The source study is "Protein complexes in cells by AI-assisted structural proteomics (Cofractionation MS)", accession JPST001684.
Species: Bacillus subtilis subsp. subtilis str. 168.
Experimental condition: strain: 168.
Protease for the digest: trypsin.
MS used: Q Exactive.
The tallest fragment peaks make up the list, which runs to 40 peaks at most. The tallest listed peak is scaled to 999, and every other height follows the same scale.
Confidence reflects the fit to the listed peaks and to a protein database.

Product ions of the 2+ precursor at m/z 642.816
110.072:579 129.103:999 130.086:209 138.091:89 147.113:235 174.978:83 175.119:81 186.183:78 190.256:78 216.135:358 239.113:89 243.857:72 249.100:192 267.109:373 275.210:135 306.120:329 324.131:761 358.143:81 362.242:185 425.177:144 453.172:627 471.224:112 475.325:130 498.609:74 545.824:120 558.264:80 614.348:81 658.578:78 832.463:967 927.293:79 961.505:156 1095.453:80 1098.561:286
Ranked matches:
* GEHEPMEISKK - confident, 99%
Mods: none
Molecular formula: C54H89N15O19S
Monoisotopic mass: 1283.6180 Da
Bond coverage: 7 of 10
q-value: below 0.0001
From protein: Galactose-1-phosphate uridylyltransferase (galT, P39575)
Residues: 230-240
Taxon: Bacillus subtilis
Precursor neutral mass: 1283.617 Da
Stretches of unproven order: G1-E2, P5-E7
Peak labels:
- 110.072: imm H
- 129.103: y1-H2O
- 130.086: y1-NH3
- 147.113: y1
- 216.135: internal SK
- 239.113: internal EH-CO
- 249.100: internal EH-H2O
- 267.109: internal EH
- 275.210: y2
- 306.120: b3-H2O
- 324.131: b3
- 358.143: internal EPM
- 362.242: y3
- 425.177: a4
- 453.172: b4
- 475.325: y4
- 558.264: internal PMEIS
- 832.463: y7
- 961.505: y8
- 1098.561: y9